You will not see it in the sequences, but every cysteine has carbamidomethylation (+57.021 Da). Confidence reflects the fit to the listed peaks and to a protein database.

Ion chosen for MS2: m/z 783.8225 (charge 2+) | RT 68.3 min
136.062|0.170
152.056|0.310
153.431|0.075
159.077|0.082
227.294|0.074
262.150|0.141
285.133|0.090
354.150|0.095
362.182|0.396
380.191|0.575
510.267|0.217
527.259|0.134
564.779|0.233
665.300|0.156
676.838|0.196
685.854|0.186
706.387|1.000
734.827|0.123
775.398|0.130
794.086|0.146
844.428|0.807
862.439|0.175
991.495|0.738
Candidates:
- (+42.01)-SIHFS(+79.97)S(+79.97)PVFTSR (prob. 98%)
Mods: acetylation on the N-terminus, phosphorylation on S5 and phosphorylation on S6
Calculated mass: 1565.6317 Da
Mass error: -0.8 ppm
Explained intensity: 43%
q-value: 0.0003
Source protein: Keratin, type II cytoskeletal 7 (KRT7, P08729)
Location: 2-13
Protein's organism: Homo sapiens
Observed mass: 1565.630 Da
Residues the ladder does not order: S1-H3, P7-V8, F9-T10, S11-R12
Peak labels: 262.150: y2; 285.133: internal HF; 362.182: b3-H2O; 380.191: b3; 510.267: y4; 527.259: b4; 706.387: y6; 734.827: precursor-H3PO4^2+

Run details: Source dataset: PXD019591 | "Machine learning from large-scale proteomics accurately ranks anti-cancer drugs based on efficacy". Source organism: Homo sapiens. Conditions of this sample: material: cancer cell line. Protein cleavage by trypsin. The instrument in this experiment was Q Exactive Plus.